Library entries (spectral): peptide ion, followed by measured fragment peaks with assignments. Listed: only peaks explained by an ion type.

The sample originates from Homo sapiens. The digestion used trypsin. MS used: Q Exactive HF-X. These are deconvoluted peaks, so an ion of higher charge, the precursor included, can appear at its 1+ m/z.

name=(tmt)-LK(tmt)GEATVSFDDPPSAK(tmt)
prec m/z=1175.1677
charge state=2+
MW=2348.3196
mass/charge	Abundance	Ion
230.171	269	tag ion
315.260	24	a1
343.255	37	b1
353.182	11	PPSA internal
376.276	133	y1
447.314	66	y2
534.346	66	y3
631.399	154	y4
672.518	27	a2
700.514	75	b2
710.442	32	y5-H2O
728.452	999	y5
757.535	23	b3
843.479	31	y6
858.583	28	a4
886.578	66	b4
929.621	14	a5
957.616	51	b5
1030.665	29	a6
1040.653	14	b6-H2O
1058.664	74	b6
1129.737	18	a7
1157.732	66	b7
1192.607	11	y9
1244.764	41	b8
1391.832	12	b9
1392.722	13	y11
1463.757	21	y12
1506.859	105	b10
1603.877	39	b11-H2O
1621.886	436	b11
1718.940	15	b12
2349.333	136	parent
P(correct): 0.99

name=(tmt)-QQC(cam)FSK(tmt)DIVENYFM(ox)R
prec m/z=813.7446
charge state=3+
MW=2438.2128
mass/charge	Abundance	Ion
112.087	64	imm. R-NH3
120.081	208	imm. F
136.076	195	imm. Y
158.093	93	y1-NH3
175.119	389	y1
230.171	679	tag ion
258.157	66	y2-CH4SO
330.235	170	a1
358.230	341	b1
405.225	51	y3-CH4SO
486.288	128	b2
646.320	104	b3
682.333	180	y5-CH4SO
811.375	81	y6-CH4SO
910.445	119	y7-CH4SO
1023.529	330	y8-CH4SO
1138.556	96	y9-CH4SO
1209.684	73	a6
1237.682	96	b6
1352.707	999	b7
1437.798	53	a8
1465.792	338	b8
1536.863	64	a9
1564.861	275	b9
1693.903	296	b10
1729.915	62	y12-CH4SO
1779.955	90	a11
1790.923	49	b11-NH3
1807.946	531	b11
1889.949	104	y13-CH4SO
1943.015	186	a12
1971.011	183	b12
2018.007	157	y14-CH4SO
2090.083	115	a13
2118.079	49	b13
2439.222	76	parent
P(correct): 0.99

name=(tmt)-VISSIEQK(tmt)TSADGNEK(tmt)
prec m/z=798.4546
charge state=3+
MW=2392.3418
mass/charge	Abundance	Ion
230.171	999	tag ion
301.244	237	a1
329.239	405	b1
376.276	213	y1
414.329	32	a2
442.323	171	b2
505.319	40	y2
529.356	80	b3
598.377	28	b4-H2O
616.388	95	b4
676.384	333	y4
729.473	50	b5
791.411	61	y5
858.516	67	b6
862.449	49	y6
949.481	80	y7
986.576	41	b7
1050.528	101	y8
1315.836	48	a8
1343.832	97	b8
1407.789	45	y9
1416.885	23	a9
1444.883	42	b9
1518.820	24	y10-NH3
1531.916	50	b10
1535.846	78	y10
1602.950	22	b11
1664.889	45	y11
1717.976	238	b12
1777.972	27	y12
1865.005	46	y13
1889.044	39	b14
1952.038	134	y14
2018.087	38	b15
2047.108	22	y15-H2O
2065.124	165	y15
P(correct): 0.99